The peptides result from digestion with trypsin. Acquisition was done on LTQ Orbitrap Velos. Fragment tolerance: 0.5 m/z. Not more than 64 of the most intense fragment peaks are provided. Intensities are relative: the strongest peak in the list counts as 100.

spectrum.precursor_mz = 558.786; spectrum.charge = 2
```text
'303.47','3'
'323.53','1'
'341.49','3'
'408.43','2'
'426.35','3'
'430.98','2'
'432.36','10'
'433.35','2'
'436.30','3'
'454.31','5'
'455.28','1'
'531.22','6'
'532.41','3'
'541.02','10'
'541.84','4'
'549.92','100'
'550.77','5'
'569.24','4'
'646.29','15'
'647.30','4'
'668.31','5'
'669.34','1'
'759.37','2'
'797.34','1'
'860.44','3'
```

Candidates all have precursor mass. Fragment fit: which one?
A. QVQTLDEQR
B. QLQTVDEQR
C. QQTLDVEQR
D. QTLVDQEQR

Answer: C
How many b and y ions match? 2 for A, 4 for B, 8 for C and 2 for D.

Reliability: secure, 99%
Fragment ions: 432.36 y3; 433.35 y3 isotope; 454.31 b4-NH3; 455.28 b4-NH3 isotope; 531.22 y4; 532.41 y4 isotope; 549.92 precursor-H2O^2; 569.24 b5-NH3; 646.29 y5; 647.30 y5 isotope; 668.31 b6-NH3; 669.34 b6-NH3 isotope; 759.37 y6; 797.34 b7-NH3; 860.44 y7